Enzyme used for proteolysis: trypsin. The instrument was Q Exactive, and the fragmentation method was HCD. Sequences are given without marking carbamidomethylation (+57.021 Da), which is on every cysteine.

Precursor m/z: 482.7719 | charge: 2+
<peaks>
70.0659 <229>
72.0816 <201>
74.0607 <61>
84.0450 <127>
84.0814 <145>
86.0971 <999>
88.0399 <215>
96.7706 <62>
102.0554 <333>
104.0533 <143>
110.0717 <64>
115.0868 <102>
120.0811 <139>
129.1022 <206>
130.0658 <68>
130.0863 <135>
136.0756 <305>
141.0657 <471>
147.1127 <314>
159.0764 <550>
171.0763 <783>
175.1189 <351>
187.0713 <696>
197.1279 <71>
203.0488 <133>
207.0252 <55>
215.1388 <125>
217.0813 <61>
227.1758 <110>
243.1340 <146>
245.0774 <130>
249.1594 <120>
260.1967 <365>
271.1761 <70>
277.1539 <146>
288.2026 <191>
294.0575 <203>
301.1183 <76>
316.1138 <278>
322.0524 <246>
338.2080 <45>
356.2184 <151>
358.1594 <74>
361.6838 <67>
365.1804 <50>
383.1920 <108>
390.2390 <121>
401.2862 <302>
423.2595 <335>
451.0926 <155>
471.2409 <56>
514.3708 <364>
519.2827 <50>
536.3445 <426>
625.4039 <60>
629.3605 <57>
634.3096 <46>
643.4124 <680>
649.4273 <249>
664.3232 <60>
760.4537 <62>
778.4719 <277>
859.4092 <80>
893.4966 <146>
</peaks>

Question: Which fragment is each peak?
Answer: 84.0450 [E-H2O immonium], 84.0814 [K-NH3 immonium], 86.0971 [L/I immonium], 88.0399 [D immonium], 102.0554 [E immonium], 129.1022 [y1-H2O], 130.0863 [y1-NH3], 136.0756 [Y immonium], 147.1127 [y1], 159.0764 [a2], 187.0713 [b2], 260.1967 [y2], 316.1138 [b3], 338.2080 [int. EIL-H2O], 356.2184 [int. EIL], 358.1594 [int. DEI], 390.2390 [int. ILY], 423.2595 [y3], 471.2409 [int. DEIL], 519.2827 [int. EILY], 536.3445 [y4], 649.4273 [y5], 760.4537 [y6-H2O], 778.4719 [y6], 893.4966 [y7]

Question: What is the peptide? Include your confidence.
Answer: ADEILYLK
Confidence: confident, 99%
Alternatives: nothing close

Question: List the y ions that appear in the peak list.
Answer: y1, y2, y3, y4, y5, y6 and y7.

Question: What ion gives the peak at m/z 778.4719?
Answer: What appears at m/z 778.4719 is y6, namely the last 6 residues (EILYLK), charge 1+.

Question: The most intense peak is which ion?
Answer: It is L/I immonium at m/z 86.0971: the immonium ion of leucine or isoleucine.